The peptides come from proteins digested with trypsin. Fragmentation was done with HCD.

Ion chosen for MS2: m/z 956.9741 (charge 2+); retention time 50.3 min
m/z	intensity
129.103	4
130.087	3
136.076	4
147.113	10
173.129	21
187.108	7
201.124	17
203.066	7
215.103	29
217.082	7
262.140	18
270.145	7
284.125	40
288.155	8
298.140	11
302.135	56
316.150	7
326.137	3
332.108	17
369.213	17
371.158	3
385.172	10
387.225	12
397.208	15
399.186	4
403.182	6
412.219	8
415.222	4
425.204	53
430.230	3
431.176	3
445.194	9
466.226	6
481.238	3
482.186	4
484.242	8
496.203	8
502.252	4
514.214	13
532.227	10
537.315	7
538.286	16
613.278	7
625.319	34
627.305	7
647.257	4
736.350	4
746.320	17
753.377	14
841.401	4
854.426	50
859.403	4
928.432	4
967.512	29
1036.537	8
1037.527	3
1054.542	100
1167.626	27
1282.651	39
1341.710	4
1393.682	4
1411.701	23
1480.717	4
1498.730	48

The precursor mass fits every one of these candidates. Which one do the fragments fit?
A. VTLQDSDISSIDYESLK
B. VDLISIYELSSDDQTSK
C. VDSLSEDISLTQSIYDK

C, that is, VDSLSEDISLTQSIYDK. Counting the matched b and y ions gives 3 for A, 2 for B and 19 for C.

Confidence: 99%
Assigned peaks:
ion	m/z
y1	147.11
y2	262.14
y3	425.20
y4	538.29
y5	625.32
y6	753.38
y7	854.43
y8	967.51
y9	1054.54
y10	1167.63
y11	1282.65
y12	1411.70
y13	1498.73
b2	215.10
b3	302.14
b4	415.22
b5	502.25
b7	746.32
b8	859.40
y1-H2O	129.10
y1-NH3	130.09
y6-NH3	736.35
y9-H2O	1036.54
y12-H2O	1393.68
y13-H2O	1480.72
b3-H2O	284.13
b4-H2O	397.21
b5-H2O	484.24
b6-H2O	613.28
b8-H2O	841.40
b9-H2O	928.43
a2	187.11
a4	387.23
internal SL-CO	173.13
internal SL	201.12
internal DS	203.07
internal SE	217.08
internal SLS-H2O	270.15
internal SLS	288.16
internal DSL-H2O	298.14
internal DSL	316.15
internal SED	332.11
internal DSLS	403.18
internal SLTQ	430.23
internal LSED	445.19
Imm-Y	136.08